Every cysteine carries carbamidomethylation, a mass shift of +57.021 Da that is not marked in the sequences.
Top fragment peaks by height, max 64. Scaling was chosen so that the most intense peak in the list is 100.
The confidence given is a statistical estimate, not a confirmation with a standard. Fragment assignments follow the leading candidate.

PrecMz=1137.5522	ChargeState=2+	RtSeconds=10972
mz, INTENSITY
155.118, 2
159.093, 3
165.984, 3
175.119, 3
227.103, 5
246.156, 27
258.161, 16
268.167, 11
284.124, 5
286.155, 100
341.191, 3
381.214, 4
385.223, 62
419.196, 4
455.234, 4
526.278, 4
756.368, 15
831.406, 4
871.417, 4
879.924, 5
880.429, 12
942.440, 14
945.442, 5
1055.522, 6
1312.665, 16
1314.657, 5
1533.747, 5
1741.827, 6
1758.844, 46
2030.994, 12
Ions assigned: y(3) +HGK 341.191, y(4) +N 455.234, y(5) +A 526.278, y(7) +TE 756.368, y(8) +W 942.440, y(9) +L 1055.522, y(12) +GSL 1312.665, y(15)(2+) +EGY 831.406, y(16) +P 1758.844, y(16)(2+) 879.924, y(17)(2+) +M 945.442, b(2) +VW 286.155, b(3) +V 385.223, y(16)-NH3 1741.827, y(16)-NH3(2+) 871.417, b(12)-H2O 1314.657, a(2) 258.161, internal-PE 227.103, internal-PEG 284.124, immonium W 159.093
Possible sequences:
* VWVMPEGYGSLLWTEANHGK (confidence 0.99)
Formula: C105H152N26O29S; Error: -1.8 ppm; Matched intensity: 80%

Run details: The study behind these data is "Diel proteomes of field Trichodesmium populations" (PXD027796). Field populations of the nitrogen-fixing cyanobacterium Trichodesmium were sampled over a diel cycle in the subtropical Atlantic to follow day-night oscillations of the proteome. Colonies were collected in biological triplicate at several time points, and the study asks how photosynthesis and nitrogen fixation can occur together during the day. Recorded for this sample: organism: Trichodesmium; material: colonies of mixed morphology; setting: open ocean surface, subtropical Atlantic; extract: SDS protein extract, tryptic digest. The proteins underwent trypsin digestion. Instrument | Q Exactive HF.